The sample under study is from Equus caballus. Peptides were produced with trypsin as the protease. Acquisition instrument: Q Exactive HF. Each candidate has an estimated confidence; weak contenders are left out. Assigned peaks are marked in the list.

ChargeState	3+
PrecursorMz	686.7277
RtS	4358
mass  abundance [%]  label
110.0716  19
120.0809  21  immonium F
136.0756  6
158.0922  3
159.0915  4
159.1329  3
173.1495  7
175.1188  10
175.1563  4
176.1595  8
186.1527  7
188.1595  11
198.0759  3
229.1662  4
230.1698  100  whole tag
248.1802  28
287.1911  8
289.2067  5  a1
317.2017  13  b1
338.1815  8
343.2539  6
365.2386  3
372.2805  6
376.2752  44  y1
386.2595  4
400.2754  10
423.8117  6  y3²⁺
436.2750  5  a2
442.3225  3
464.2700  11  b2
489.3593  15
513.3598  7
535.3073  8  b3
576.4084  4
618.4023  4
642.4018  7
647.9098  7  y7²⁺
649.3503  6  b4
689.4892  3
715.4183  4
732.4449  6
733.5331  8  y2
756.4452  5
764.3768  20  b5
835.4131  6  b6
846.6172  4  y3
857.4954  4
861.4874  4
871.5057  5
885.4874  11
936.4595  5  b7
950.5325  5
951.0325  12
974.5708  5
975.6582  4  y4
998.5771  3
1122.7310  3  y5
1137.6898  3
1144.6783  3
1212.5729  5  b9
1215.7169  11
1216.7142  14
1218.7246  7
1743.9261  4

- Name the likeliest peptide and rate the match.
  (+229.16)-SFANDATFEIK(+229.16)K(+229.16) 0.99